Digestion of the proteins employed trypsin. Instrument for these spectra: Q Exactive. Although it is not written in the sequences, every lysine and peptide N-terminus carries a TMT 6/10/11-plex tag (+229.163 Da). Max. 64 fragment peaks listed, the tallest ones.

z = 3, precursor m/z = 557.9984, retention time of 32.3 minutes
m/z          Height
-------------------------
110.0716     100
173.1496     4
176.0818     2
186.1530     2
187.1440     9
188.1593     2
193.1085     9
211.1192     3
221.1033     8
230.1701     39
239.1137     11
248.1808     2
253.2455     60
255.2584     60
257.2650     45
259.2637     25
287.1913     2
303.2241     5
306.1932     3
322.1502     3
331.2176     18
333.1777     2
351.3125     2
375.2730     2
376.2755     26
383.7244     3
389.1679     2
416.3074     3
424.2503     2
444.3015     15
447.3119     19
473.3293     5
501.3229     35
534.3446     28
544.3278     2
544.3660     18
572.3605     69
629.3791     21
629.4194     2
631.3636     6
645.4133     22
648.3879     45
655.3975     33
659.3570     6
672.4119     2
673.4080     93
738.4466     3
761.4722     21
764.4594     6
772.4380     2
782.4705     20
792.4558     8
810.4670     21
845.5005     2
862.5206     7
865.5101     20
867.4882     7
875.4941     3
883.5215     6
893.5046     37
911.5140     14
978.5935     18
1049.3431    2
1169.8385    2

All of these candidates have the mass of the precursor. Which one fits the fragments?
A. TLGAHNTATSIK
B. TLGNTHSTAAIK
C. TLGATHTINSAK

C. Totals of matched b and y ions: 5 for A, 4 for B and 13 for C.

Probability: 0.99
Peak identities: 376.28 y1, 447.31 y2, 534.34 y3, 648.39 y4, 761.47 y5, 862.52 y6, 331.22 b1, 444.30 b2, 501.32 b3, 572.36 b4, 673.41 b5, 810.47 b6, 911.51 b7, 631.36 y4-17, 845.50 y6-17, 655.40 b5-18, 792.46 b6-18, 893.50 b7-18, 303.22 a1, 416.31 a2, 473.33 a3, 544.37 a4, 645.41 a5, 782.47 a6, 883.52 a7, 211.12 TH-28 internal, 221.10 TH-18 internal, 239.11 TH internal, 110.07 imm. H, 230.17 cleaved tag